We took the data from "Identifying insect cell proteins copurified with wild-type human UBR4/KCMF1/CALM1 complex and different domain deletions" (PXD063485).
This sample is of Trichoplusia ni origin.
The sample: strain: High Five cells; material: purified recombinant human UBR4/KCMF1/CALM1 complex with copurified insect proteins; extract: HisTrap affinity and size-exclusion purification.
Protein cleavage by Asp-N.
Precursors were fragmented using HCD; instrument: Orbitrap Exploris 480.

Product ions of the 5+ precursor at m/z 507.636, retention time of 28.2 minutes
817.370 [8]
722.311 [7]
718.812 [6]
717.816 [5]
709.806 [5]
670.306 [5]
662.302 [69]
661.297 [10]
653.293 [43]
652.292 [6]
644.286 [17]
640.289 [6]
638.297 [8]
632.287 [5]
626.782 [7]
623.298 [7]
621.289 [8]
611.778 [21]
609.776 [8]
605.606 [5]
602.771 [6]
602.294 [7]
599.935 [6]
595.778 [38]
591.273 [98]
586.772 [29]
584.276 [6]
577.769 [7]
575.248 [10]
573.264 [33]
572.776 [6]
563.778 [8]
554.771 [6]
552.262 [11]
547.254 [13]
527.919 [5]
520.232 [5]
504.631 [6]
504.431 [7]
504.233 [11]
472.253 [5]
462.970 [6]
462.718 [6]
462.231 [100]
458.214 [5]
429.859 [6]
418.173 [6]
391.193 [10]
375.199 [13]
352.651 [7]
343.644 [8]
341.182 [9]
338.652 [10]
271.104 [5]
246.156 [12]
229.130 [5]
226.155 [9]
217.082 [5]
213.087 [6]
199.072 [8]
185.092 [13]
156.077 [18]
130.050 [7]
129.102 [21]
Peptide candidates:
1. DRLSESEHFKNEHHNKQFDH [highly likely, 90%]
Chemical formula: C108H156N36O36
Explained intensity: 14%
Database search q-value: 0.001
From protein: Reticulocalbin-3 (LOC113508566, A0A7E5X2Q6)
Taxon: Trichoplusia ni
Measured neutral mass: 2533.144 Da
Order not shown by the fragments: D1-S4, E5-E7, H8-K10, N11-Q17
Peak identities: 156.08 is y1+; 271.10 is y2+; 418.17 is y3+; 472.25 is b4+; 504.23 is parent-NH3^5; 504.43 is parent-NH3^5 M+1; 504.63 is parent-NH3^5 M+2; 644.29 is y10-H2O++; 653.29 is y10++; 817.37 is b7+